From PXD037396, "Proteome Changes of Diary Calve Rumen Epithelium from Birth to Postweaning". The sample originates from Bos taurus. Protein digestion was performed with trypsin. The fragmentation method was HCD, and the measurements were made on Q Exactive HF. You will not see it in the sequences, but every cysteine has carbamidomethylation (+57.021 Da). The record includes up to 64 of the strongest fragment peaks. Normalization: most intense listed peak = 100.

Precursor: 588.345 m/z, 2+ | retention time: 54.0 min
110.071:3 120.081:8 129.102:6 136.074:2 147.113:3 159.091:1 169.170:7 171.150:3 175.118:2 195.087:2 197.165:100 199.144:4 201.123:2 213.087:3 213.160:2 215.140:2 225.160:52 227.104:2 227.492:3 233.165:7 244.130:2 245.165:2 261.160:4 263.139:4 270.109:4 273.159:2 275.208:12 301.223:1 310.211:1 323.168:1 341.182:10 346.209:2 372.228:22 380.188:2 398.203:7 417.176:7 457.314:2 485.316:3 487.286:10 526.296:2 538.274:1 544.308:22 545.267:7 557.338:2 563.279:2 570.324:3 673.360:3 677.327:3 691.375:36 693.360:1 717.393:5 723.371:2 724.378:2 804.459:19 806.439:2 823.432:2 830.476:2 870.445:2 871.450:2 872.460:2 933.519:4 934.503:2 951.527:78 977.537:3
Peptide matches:
#1 [+26.0157]-VVFIFGPDKK 0.80
#2 anything else 0.20
Precursor neutral mass: 1174.675 Da
Peak labels:
- 147.11: y1+
- 275.21: y2+
- 487.29: y4+
- 544.31: y5+
- 691.38: y6+
- 804.46: y7+
- 951.53: y8+
- 225.16: b2+
- 372.23: b3+
- 485.32: b4+
- 129.10: y1-H2O+
- 526.30: y5-H2O+
- 673.36: y6-H2O+
- 933.52: y8-H2O+
- 934.50: y8-NH3+
- 197.17: a2+
- 457.31: a4+
- 213.09: int PD
- 233.17: int FI-CO
- 244.13: int DK
- 261.16: int FI
- 270.11: int GPD
- 341.18: int PDK
- 398.20: int GPDK
- 417.18: int FGPD
- 120.08: imm. F